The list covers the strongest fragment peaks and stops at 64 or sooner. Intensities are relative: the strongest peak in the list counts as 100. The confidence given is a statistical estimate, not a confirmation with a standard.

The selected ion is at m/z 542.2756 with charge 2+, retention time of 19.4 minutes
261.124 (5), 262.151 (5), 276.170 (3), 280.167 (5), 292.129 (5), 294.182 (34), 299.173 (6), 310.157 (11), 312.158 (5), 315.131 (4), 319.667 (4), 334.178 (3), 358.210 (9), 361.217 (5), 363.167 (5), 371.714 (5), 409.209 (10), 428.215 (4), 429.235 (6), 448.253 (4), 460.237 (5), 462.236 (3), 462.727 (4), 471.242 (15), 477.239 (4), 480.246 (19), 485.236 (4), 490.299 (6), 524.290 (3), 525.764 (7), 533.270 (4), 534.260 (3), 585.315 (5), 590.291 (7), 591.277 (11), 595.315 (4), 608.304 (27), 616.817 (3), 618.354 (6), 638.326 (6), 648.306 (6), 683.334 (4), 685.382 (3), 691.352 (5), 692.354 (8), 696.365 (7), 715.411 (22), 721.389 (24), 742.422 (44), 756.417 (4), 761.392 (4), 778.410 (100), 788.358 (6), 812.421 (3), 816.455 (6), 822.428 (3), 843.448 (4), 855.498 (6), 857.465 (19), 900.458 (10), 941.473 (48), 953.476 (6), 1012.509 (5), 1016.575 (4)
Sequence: AAYGLQADFK, high
PTMs: none
Chemical formula: C50H74N12O15
Calculated mass: 1082.5397 Da
Intensity explained: 53%
Bonds covered: 8 of 9
Precursor neutral mass: 1082.537 Da
Stretches of unproven order: F9-K10
Fragment ions:
| m/z | ion |
|---|---|
| 294.182 | y2 |
| 409.209 | y3 |
| 480.246 | y4 |
| 608.304 | y5 |
| 721.389 | y6 |
| 778.410 | y7 |
| 941.473 | y8 |
| 471.242 | y8^2+ |
| 1012.509 | y9 |
| 363.167 | b4 |
| 276.170 | y2-H2O |
| 462.236 | y4-H2O |
| 590.291 | y5-H2O |
| 591.277 | y5-NH3 |
| 462.727 | y8-NH3^2+ |
| 533.270 | precursor-H2O^2+ |
| 292.129 | AYG internal |
| 299.173 | GLQ internal |
| 315.131 | QAD internal |
| 334.178 | YGL internal |
| 428.215 | LQAD internal |

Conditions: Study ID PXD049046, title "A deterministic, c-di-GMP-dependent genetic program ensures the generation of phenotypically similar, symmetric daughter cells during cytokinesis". Material from Myxococcus xanthus was analysed. Sample details: material: cells; treatment: biotin 100 µM and cephalexin 35 µg/ml; time: 4 h; medium: 1% CTT liquid medium; extract: streptavidin enrichment of biotinylated proteins, on-bead tryptic digest. Proteolysis was carried out with trypsin. Instrument and fragmentation method: Orbitrap Exploris 480, HCD.